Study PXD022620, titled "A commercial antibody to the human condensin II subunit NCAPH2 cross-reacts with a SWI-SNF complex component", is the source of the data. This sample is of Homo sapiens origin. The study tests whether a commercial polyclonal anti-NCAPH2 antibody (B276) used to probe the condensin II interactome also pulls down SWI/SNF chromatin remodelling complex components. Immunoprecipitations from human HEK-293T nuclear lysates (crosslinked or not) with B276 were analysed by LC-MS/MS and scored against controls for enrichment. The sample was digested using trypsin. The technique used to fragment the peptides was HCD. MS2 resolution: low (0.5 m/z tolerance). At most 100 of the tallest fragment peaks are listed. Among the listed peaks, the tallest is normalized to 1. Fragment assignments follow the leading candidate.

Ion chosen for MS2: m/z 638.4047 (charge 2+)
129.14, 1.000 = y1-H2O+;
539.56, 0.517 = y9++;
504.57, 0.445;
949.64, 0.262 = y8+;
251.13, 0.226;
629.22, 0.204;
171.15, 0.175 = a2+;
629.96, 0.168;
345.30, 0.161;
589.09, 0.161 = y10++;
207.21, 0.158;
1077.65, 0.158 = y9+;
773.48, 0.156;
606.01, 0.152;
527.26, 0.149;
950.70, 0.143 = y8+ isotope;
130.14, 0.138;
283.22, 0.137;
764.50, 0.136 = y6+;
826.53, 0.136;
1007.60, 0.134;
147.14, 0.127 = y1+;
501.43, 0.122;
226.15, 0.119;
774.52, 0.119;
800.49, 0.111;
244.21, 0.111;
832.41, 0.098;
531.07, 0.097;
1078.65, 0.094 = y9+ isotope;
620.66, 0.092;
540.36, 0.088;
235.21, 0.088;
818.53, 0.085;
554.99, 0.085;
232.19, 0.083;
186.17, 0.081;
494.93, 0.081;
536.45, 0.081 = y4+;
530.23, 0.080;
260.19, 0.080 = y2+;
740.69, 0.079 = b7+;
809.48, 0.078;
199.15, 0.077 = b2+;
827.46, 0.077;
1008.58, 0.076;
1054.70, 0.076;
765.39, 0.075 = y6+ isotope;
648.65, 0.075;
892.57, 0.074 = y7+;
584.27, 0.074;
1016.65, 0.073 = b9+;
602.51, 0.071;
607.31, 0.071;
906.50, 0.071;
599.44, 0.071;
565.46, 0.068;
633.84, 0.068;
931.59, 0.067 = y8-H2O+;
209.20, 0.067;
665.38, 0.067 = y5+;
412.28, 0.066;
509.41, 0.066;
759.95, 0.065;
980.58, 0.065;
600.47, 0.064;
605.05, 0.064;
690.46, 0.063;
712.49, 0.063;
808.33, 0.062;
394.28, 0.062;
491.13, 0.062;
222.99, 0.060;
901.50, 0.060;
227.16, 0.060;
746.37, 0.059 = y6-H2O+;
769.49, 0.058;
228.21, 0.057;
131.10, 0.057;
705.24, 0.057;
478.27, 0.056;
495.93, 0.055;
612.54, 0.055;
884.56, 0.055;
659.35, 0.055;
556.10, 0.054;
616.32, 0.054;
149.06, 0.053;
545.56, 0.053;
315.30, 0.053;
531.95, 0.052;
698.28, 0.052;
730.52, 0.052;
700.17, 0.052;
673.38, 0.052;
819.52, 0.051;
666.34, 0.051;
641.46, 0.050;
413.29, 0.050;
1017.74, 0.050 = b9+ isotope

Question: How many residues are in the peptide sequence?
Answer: 11 amino acid residues.

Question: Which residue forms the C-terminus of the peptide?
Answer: K, that is, lysine.

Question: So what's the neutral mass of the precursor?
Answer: Taking the proton mass 1.00728 off the m/z and then multiplying by 2 gives 1274.795 Da.

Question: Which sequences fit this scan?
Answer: VVKGKVEYLLK - firm, 99%

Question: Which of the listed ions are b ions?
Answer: b2, b7 and b9.

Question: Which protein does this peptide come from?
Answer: Chromobox protein homolog 1 (CBX1, P83916), residues 31 to 41.

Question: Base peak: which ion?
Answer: m/z 129.14 is identified as y1-H2O+, representing the last residue (K), charge 1+ after loss of water.